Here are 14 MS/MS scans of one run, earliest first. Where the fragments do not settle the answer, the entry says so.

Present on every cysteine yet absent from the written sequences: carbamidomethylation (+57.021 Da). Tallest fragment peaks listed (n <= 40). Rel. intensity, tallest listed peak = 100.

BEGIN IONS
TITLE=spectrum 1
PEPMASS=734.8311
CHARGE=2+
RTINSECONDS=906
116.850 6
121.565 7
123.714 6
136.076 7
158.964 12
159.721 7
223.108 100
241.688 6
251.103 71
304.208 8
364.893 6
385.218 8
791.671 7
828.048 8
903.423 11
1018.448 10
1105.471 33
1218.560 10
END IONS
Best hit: SYLSDSGSTGEHTK
Chance of being right: 90%
Monoisotopic mass: 1467.6478 Da | Mass error: -0.1 ppm | Share of listed intensity explained: 78% | Bonds covered: 5 of 13 | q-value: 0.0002 | From protein: Amino acid transporter heavy chain SLC3A2 (SLC3A2, P08195)
Peak identities: 223.108 (a2); 251.103 (b2); 1105.471 (y11); 903.423 (y9); 1218.560 (y12); 1018.448 (y10); 385.218 (y3); 136.076 (immonium Y)

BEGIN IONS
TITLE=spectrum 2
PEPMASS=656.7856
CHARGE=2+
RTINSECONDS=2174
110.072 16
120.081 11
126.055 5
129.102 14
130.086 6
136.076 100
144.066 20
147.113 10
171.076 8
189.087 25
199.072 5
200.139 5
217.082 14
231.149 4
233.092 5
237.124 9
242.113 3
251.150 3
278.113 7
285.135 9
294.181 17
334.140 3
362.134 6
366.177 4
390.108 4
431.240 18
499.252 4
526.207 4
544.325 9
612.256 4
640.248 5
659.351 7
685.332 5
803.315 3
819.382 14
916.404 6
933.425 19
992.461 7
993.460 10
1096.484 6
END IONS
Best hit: DTYNCDLHFK
Chance of being right: 99%
Monoisotopic mass: 1311.5554 Da | Mass error: +1.0 ppm | Share of listed intensity explained: 77% | Bonds covered: 8 of 9 | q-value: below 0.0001
Peak identities: 136.076 (immonium Y); 189.087 (a2); 933.425 (y7); 431.240 (y3); 294.181 (y2); 110.072 (immonium H); 819.382 (y6); 217.082 (b2); 129.102 (y1-H2O); 120.081 (immonium F); 147.113 (y1); 285.135 (int(HF)); 544.325 (y4); 659.351 (y5); 278.113 (int(YN)); 1096.484 (y8); 362.134 (b3-H2O); 130.086 (y1-NH3); 916.404 (y7-NH3); 199.072 (b2-H2O); 390.108 (int(NCD)); 526.207 (int(CDLH)); 366.177 (int(DLH)); 251.150 (int(LH))

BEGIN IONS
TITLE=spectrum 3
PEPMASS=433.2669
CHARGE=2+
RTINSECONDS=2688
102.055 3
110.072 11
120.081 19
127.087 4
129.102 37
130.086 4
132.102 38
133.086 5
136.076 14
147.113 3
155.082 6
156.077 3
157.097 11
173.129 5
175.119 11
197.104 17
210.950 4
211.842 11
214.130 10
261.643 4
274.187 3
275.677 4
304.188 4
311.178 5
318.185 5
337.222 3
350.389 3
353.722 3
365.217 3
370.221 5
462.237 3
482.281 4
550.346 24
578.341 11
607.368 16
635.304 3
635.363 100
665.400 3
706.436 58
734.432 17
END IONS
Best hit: GRPGPIGVL
Chance of being right: 99%
Monoisotopic mass: 864.5181 Da | Mass error: +1.3 ppm | Share of listed intensity explained: 72% | Bonds covered: 4 of 8 | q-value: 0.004 | From protein: Tight junction protein 2 (TJP2, Q9UDY2)
Peak identities: 635.363 (b7); 706.436 (a8); 132.102 (y1); 129.102 (int(GV-CO)); 550.346 (a6); 734.432 (b8); 197.104 (b2-NH3); 607.368 (a7); 578.341 (b6); 157.097 (int(GV)); 214.130 (b2); 155.082 (int(PG)); 318.185 (b7 2+); 127.087 (int(PG-CO)); 365.217 (int(PGPI))

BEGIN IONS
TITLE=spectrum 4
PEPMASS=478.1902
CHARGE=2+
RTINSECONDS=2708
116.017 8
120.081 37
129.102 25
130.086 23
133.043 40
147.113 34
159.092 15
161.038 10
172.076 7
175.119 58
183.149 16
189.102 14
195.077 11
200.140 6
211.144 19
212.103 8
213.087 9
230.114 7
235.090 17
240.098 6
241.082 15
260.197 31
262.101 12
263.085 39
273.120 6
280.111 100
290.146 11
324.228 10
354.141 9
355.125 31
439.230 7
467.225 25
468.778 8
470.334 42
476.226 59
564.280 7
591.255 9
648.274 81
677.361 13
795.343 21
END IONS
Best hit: CFGDWDR
Chance of being right: 99%
Monoisotopic mass: 954.3654 Da | Mass error: +0.5 ppm | Share of listed intensity explained: 48% | Bonds covered: 6 of 6 | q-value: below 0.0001 | From protein: Laminin subunit beta-2 (LAMB2, P55268)
Peak identities: 280.111 (a2); 648.274 (y5); 476.226 (y3); 175.119 (y1); 133.043 (a1); 120.081 (immonium F); 795.343 (y6); 159.092 (immonium W); 290.146 (y2); 591.255 (y4); 273.120 (y2-NH3)

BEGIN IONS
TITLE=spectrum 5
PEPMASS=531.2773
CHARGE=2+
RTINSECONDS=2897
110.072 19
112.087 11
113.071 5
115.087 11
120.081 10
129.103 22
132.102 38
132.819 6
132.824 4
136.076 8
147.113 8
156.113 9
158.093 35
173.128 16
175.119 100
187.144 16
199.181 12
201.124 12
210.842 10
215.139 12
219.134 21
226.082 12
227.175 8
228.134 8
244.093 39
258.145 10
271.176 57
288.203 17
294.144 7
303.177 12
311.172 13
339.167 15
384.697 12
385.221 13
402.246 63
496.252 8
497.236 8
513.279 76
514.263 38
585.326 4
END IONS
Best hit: KLDLDNSGSL
Chance of being right: 75%
Peak identities: 132.102 (y1); 219.134 (y2); 201.124 (y2-H2O); 384.697 (b7-H2O 2+); 258.145 (y3-H2O); 585.326 (b5)

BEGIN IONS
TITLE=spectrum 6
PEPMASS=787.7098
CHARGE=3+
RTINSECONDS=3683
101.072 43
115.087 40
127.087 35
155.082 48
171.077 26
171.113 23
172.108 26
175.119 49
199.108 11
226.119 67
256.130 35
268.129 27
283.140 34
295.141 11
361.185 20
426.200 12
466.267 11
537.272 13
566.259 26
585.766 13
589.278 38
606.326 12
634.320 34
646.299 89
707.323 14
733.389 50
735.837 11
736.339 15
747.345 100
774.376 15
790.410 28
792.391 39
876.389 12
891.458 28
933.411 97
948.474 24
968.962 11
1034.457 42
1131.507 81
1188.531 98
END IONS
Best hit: TGPP[Oxidation]GPP[Oxidation]GVVGPQGPTGETGPMGER
Chance of being right: 70%
Peak identities: 747.345 (y7); 1188.531 (y12); 933.411 (y9); 646.299 (y6); 1131.507 (y11); 226.119 (int(PQ)); 175.119 (y1); 155.082 (int(GP)); 101.072 (immonium Q); 1034.457 (y10); 792.391 (b9); 589.278 (y5); 127.087 (int(GP-CO)); 256.130 (b3); 283.140 (int(GPQ)); 891.458 (b10); 268.129 (int(GPP[Oxidation])); 566.259 (y11 2+); 171.077 (int(P[Oxidation]G)); 948.474 (b11); 171.113 (int(PT-CO)); 361.185 (y3); 736.339 (y15 2+ isotope); 774.376 (b9-H2O); 707.323 (y14 2+); 585.766 (y12-H2O 2+); 876.389 (y8); 426.200 (b5); 199.108 (int(PT)); 466.267 (int(PP[Oxidation]GVV)); 295.141 (y5 2+); 735.837 (y15 2+)

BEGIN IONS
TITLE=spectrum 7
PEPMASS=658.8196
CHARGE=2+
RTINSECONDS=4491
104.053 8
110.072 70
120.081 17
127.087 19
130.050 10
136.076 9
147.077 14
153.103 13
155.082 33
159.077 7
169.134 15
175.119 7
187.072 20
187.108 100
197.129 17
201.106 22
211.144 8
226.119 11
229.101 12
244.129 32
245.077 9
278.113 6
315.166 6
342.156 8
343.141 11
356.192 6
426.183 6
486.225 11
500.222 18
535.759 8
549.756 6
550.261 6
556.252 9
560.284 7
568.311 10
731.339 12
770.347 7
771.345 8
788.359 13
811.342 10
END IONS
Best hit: VPMNTVDFGHVT
Chance of being right: 60%
Peak identities: 110.072 (immonium H); 197.129 (b2); 120.081 (immonium F); 169.134 (a2); 343.141 (int(PMN)); 486.225 (y9-H2O 2+); 342.156 (int(FGH)); 104.053 (immonium M); 560.284 (y5); 550.261 (b10 2+ isotope); 315.166 (int(NTV)); 549.756 (b10 2+); 356.192 (y3)

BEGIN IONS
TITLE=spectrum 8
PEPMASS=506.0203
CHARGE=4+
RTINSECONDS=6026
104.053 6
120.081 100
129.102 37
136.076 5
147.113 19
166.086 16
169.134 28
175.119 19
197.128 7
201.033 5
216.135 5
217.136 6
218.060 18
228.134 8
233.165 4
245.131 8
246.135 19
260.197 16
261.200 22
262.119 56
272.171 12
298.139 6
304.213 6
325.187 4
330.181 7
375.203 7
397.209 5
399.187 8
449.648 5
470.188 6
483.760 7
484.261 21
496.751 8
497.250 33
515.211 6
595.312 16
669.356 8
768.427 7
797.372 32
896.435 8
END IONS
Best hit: GVSKPEAVLFPVSDWHPR
Chance of being right: 90%
Monoisotopic mass: 2020.0530 Da | Mass error: -0.5 ppm | Share of listed intensity explained: 55% | Bonds covered: 8 of 17 | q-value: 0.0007 | From protein: Integrin alpha-5 (ITGA5, P08648)
Peak identities: 120.081 (immonium F); 129.102 (a2); 497.250 (y8 2+); 797.372 (y6); 169.134 (int(PV-CO)); 175.119 (y1); 595.312 (y4); 272.171 (y2); 896.435 (y7); 399.187 (y6 2+); 245.131 (int(FP)); 669.356 (b7); 197.128 (int(PV)); 768.427 (b8); 298.139 (int(PEA)); 216.135 (a3); 397.209 (int(PEAV))

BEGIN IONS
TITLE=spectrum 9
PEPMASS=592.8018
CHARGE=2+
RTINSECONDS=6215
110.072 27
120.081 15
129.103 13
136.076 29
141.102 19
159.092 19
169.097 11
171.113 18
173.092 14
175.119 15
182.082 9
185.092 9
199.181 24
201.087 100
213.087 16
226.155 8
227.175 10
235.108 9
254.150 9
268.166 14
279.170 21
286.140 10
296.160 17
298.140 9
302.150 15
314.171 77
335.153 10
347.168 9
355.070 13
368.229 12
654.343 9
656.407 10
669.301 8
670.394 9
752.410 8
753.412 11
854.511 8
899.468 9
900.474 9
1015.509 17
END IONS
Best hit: LGDPAEYAHLV
Chance of being right: 45%
Peak identities: 136.076 (immonium Y); 110.072 (immonium H); 171.113 (b2); 368.229 (y3); 286.140 (b3); 900.474 (y8 isotope); 899.468 (y8)

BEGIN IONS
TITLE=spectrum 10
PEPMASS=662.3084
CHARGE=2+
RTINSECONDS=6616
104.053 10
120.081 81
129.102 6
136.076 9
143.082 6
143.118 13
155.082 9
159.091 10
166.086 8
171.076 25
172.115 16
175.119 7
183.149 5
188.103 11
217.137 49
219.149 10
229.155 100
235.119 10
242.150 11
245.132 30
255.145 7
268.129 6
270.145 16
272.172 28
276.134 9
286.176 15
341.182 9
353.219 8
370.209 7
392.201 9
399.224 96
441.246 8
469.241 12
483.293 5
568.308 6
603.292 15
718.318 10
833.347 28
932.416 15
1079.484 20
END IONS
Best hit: MLFVDDMAEPR
Chance of being right: 99%
Monoisotopic mass: 1322.5999 Da | Mass error: +1.8 ppm | Share of listed intensity explained: 41% | Bonds covered: 7 of 10 | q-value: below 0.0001 | From protein: Cell cycle and apoptosis regulator protein 2 (CCAR2, Q8N163)
Peak identities: 120.081 (immonium F); 217.137 (a2); 245.132 (b2); 833.347 (y7); 272.172 (y2); 1079.484 (y9); 603.292 (y5); 932.416 (y8); 104.053 (immonium M); 718.318 (y6); 392.201 (b3); 175.119 (y1); 255.145 (y2-NH3)

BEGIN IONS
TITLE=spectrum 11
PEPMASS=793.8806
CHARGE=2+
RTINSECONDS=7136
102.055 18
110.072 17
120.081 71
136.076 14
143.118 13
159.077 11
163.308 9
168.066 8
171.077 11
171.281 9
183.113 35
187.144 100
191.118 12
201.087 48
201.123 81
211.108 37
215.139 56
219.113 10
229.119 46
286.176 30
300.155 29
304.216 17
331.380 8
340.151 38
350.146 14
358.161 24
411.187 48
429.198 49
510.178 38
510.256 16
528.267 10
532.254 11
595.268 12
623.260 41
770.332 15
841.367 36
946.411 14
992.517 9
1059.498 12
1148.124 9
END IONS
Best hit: EVEAVIPDHCIFAS
Chance of being right: 90%
Monoisotopic mass: 1585.7446 Da | Mass error: +1.3 ppm | Share of listed intensity explained: 64% | Bonds covered: 5 of 13 | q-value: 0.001 | From protein: Trifunctional enzyme subunit alpha, mitochondrial (HADHA, P40939)
Peak identities: 201.123 (a2); 120.081 (immonium F); 429.198 (b4); 201.087 (int(EA)); 411.187 (b4-H2O); 229.119 (b2); 623.260 (int(PDHCI)); 510.178 (int(PDHC)); 340.151 (b3-H2O); 211.108 (b2-H2O); 300.155 (int(VEA)); 358.161 (b3); 102.055 (a1); 110.072 (immonium H); 510.256 (b5-H2O); 770.332 (int(PDHCIF)); 946.411 (y8); 350.146 (int(PDH)); 191.118 (int(FA-CO)); 1059.498 (y9); 159.077 (y2-H2O); 528.267 (b5); 219.113 (int(FA))

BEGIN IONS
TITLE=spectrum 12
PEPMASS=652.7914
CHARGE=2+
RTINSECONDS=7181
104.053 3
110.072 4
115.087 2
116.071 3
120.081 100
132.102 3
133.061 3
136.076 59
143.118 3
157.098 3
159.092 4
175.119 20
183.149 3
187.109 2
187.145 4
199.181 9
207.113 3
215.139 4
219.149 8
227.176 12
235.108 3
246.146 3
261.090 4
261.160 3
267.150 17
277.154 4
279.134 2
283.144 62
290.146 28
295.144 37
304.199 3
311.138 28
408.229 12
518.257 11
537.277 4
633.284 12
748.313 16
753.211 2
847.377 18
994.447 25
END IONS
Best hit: FYFVDDIDDR
Chance of being right: 99%
Monoisotopic mass: 1303.5721 Da | Mass error: -2.9 ppm | Share of listed intensity explained: 69% | Bonds covered: 7 of 9 | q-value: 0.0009 | From protein: Prolow-density lipoprotein receptor-related protein 1 (LRP1, Q07954)
Peak identities: 120.081 (immonium F); 283.144 (a2); 136.076 (immonium Y); 290.146 (y2); 311.138 (b2); 994.447 (y8); 175.119 (y1); 847.377 (y7); 748.313 (y6); 633.284 (y5); 518.257 (y4)

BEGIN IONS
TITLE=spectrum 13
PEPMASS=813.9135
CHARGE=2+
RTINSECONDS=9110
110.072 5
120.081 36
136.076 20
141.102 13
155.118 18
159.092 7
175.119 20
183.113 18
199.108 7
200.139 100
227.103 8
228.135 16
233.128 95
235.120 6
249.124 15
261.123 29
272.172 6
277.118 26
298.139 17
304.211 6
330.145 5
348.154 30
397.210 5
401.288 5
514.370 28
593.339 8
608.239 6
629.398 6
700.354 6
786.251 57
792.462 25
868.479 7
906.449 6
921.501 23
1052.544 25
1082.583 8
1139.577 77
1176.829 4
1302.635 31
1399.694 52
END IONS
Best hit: NIPYSMEYDILIR
Chance of being right: 99%
Monoisotopic mass: 1625.8123 Da | Mass error: +0.1 ppm | Share of listed intensity explained: 68% | Bonds covered: 10 of 12 | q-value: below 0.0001 | From protein: Laminin subunit beta-1 (LAMB1, P07942)
Peak identities: 200.139 (a2); 233.128 (int(PY-CO)); 1139.577 (y9); 1399.694 (y11); 1302.635 (y10); 348.154 (int(PYS)); 261.123 (int(PY)); 514.370 (y4); 1052.544 (y8); 792.462 (y6); 921.501 (y7); 136.076 (immonium Y); 175.119 (y1); 228.135 (b2); 608.239 (int(PYSME)); 629.398 (y5); 700.354 (y11 2+); 401.288 (y3); 330.145 (int(PYS-H2O))

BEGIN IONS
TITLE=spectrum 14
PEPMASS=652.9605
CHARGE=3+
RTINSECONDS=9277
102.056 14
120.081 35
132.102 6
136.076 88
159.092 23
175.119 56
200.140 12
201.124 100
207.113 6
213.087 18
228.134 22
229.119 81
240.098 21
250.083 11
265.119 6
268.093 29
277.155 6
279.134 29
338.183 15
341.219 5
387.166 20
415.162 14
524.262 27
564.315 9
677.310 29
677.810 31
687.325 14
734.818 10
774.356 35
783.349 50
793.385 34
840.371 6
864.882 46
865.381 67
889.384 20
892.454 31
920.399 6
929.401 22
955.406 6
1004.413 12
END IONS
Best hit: no reliable match

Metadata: Sample origin: Homo sapiens. Experimental condition: material: brain microvessels; extract: tryptic peptides (FASP). For digestion, trypsin was used. Fragment spectra were generated by HCD and measured on Q Exactive HF.